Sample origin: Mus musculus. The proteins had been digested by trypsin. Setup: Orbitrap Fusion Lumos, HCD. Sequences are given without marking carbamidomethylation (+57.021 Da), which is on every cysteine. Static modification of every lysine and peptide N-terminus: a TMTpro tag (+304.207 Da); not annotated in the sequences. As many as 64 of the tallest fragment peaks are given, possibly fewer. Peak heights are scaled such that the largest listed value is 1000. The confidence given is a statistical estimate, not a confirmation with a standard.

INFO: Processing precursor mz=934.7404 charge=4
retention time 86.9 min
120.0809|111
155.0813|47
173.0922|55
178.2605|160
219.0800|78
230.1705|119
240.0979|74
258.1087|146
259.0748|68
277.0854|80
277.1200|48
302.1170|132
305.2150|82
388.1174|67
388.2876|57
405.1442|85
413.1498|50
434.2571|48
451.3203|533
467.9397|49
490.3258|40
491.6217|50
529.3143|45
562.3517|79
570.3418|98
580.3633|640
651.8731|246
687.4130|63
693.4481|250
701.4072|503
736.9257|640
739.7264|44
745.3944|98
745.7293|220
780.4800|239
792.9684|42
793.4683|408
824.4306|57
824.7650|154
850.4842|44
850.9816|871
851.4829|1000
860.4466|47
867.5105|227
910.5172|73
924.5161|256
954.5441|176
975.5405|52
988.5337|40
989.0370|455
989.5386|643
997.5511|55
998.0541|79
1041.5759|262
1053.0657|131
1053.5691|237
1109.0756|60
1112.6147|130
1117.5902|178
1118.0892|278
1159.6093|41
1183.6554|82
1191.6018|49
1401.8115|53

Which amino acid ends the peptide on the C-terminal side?
Lysine, K.

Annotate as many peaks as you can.
  451.3203 y1 +K
  580.3633 y2 +E
  693.4481 y3 +L
  780.4800 y4 +S
  867.5105 y5 +S
  954.5441 y6 +S
  1041.5759 y7 +S
  1112.6147 y8 +A
  1183.6554 y9 +A
  434.2571 b1 +E
  490.3258 b3^2 +KL
  570.3418 b4^2 +C
  651.8731 b5^2 +Y
  1401.8115 b6 +V
  701.4072 b6^2
  736.9257 b7^2 +A
  793.4683 b8^2 +L
  850.9816 b9^2 +D
  924.5161 b10^2 +F
  989.0370 b11^2 +E
  1053.0657 b12^2 +Q
  1117.5902 b13^2 +E
  562.3517 y2-H2O
  850.4842 y5-NH3
  1109.0756 b13-NH3^2
  155.0813 internal AT-H2O
  173.0922 internal AT
  219.0800 internal M(ox)A
  240.0979 internal EQ-H2O
  258.1087 internal EQ
  259.0748 internal EM(ox)-H2O
  277.0854 internal EM(ox)
  277.1200 internal FE
  405.1442 internal QEM(ox)
  120.0809 imm F
  305.2150 intact tag
  851.4829 b9^2 13C
  989.5386 b11^2 13C
  1053.5691 b12^2 13C
  1118.0892 b13^2 13C

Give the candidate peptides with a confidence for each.
#1 EKLCYVALDFEQEM(ox)ATAASSSSLEK, probability 0.99